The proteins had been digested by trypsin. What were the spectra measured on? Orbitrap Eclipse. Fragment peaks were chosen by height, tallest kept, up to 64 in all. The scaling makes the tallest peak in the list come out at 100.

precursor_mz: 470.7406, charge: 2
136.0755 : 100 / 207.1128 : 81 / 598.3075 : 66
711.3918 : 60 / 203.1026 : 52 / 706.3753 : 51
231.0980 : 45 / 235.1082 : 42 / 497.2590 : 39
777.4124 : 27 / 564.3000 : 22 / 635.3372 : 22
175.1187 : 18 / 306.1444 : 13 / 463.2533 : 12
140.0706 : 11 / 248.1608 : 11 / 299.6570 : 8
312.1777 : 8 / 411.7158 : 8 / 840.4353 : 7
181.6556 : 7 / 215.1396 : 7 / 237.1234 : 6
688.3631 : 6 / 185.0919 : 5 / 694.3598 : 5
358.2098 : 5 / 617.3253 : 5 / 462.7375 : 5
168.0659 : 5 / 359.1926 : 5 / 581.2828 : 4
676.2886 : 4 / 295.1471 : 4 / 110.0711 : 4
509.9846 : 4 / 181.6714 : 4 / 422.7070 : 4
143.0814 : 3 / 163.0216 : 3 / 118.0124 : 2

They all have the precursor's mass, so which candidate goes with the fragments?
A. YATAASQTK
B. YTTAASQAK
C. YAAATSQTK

Choice C (YAAATSQTK).

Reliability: 99%
Assignments: 248.1608 -> y2+; 463.2533 -> y4+; 564.3000 -> y5+; 635.3372 -> y6+; 706.3753 -> y7+; 777.4124 -> y8+; 235.1082 -> b2+; 306.1444 -> b3+; 358.2098 -> y3-H2O+; 359.1926 -> y3-NH3+; 617.3253 -> y6-H2O+; 688.3631 -> y7-H2O+; 676.2886 -> b7-NH3+; 207.1128 -> a2+; 143.0814 -> int(AA); 136.0755 -> Y immonium
Probably mixed in: TELTGQHR [z=2] - 175.1187 -> y1+; 231.0980 -> b2+; 312.1777 -> y2+; 497.2590 -> y4+; 598.3075 -> y5+; 711.3918 -> y6+; 840.4353 -> y7+